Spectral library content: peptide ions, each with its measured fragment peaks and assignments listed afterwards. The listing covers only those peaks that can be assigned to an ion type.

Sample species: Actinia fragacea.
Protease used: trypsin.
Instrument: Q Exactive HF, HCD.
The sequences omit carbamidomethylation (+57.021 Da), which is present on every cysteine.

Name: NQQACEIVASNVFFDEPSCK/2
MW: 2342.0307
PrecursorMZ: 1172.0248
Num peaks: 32
101.0715 164 Imm-Q
129.1025 77 y1-H2O
200.1034 72 int(QA)
226.0827 144 b2-NH3
243.1099 323 b2
290.0806 104 int(CE)
307.1440 148 y2
354.1405 144 b3-NH3
361.1176 88 int(ACE)
371.1679 375 b3
394.1757 82 y3
403.1647 83 int(CEI)
425.1768 107 b4-NH3
442.2039 247 b4
491.2287 999 y4
602.2609 238 y5-H2O
620.2690 254 y5
714.2482 110 b6-NH3
731.2773 181 b6
735.2956 291 y6
827.3345 88 b7-NH3
844.3593 132 b7
882.3683 297 y7
943.4281 93 b8
1029.4368 392 y8
1242.5409 190 y10
1329.5786 392 y11
1400.6154 659 y12
1499.6890 472 y13
1612.7548 197 y14
1741.8041 165 y15
1901.8326 139 y16
P(correct): 99%

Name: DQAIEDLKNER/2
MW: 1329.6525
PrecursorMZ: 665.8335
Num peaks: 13
101.0715 242 Imm-Q
102.0556 328 Imm-E
158.0926 184 y1-NH3
175.1193 634 y1
244.0932 999 b2
315.1303 829 b3
544.2938 199 y9^2+
546.2991 149 y4
659.3832 341 y5
774.4106 333 y6
903.4536 824 y7
1016.5370 525 y8
1087.5680 647 y9
P(correct): 99%

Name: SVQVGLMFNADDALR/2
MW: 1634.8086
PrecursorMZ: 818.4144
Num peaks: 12
101.0714 631 Imm-Q
120.0811 999 Imm-F
159.1130 240 a2
175.1193 866 y1
187.1082 295 b2
270.1814 295 int(VGL)
315.1665 677 b3
774.3750 281 y7
921.4426 682 y8
1052.4783 545 y9
1222.5870 970 y11
1321.6576 244 y12
P(correct): 99%

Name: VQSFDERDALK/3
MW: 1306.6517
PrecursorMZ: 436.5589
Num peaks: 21
101.0716 67 Imm-Q
102.0557 174 Imm-E
120.0813 419 Imm-F
129.1027 999 y1-H2O
130.0867 373 y1-NH3
147.1131 593 y1
200.1398 59 a2
211.1082 210 b2-NH3
228.1348 150 b2
260.1973 61 y2
331.2341 103 y3
366.2065 181 y6^2+
472.2152 53 int(ERDA)
497.2564 59 y8^2+
540.7708 269 y9^2+
595.7945 96 y10-H2O^2+
596.2879 305 y10-NH3^2+
604.7996 57 y10^2+
731.4062 95 y6
846.4326 170 y7
993.4992 76 y8
P(correct): 99%